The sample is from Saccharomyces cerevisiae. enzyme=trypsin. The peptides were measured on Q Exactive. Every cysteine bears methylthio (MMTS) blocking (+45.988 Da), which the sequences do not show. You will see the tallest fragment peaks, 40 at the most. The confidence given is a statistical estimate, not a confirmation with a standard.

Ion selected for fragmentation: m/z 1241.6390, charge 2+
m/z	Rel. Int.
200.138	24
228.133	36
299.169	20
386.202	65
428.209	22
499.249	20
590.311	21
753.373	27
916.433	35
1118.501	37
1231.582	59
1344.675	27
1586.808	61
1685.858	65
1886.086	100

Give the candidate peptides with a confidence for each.
NIAEAQGIVELLLSDYYSVEQK
P(correct): 99%

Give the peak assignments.
590.311 y5 | 753.373 y6 | 916.433 y7 | 1118.501 y9 | 1231.582 y10 | 1344.675 y11 | 1586.808 y13 | 1685.858 y14 | 228.133 b2 | 299.169 b3 | 428.209 b4 | 499.249 b5 | 386.202 y3-H2O | 200.138 a2

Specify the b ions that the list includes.
b2, b3, b4 and b5.

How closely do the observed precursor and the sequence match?
The error is -0.2 ppm relative to the theoretical m/z of 1241.6392.

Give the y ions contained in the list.
y5, y6, y7, y9, y10, y11, y13 and y14.